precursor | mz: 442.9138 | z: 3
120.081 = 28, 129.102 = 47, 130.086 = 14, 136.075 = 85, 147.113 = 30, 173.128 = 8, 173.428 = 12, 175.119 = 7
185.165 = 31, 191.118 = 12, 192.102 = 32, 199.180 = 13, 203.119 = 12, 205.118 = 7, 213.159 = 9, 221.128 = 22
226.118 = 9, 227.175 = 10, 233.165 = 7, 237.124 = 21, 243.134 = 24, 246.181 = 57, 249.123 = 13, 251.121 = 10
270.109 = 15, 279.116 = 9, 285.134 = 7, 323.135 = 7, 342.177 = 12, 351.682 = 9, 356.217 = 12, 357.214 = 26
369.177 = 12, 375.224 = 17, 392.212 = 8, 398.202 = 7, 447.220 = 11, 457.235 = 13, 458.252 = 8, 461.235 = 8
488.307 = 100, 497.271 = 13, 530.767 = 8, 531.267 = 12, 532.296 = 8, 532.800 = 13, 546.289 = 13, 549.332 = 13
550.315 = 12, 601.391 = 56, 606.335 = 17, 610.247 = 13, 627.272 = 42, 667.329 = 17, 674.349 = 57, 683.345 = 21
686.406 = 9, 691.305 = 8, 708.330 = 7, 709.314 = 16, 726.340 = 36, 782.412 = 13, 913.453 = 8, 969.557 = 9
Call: DNKPGDVILEVK
Conf.: almost certain, 99%
Also possible: none close
Modified residues: none
Chemical formula: C58H99N15O20
Calculated mass: 1325.7191 Da
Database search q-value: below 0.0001
Order not shown by the fragments: D1-N2, P4-D6
Fragment annotation:
y4: 488.307
y2: 246.181
y5: 601.391
y1-H2O: 129.102
b6: 627.272
b7: 726.340
y1: 147.113
y3-H2O: 357.214
y3: 375.224
b7-NH3: 709.314
int PGD: 270.109
y1-NH3: 130.086
y10^2: 549.332
b6-NH3: 610.247
int PGDV: 369.177
int ILE: 356.217
y9: 969.557
b7-H2O: 708.330
int KPGD: 398.202

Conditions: The sample: material: cell lysate; treatment: vehicle (DMSO); time: 4 h. The digest was prepared with trypsin. MS/MS acquired on Orbitrap Fusion.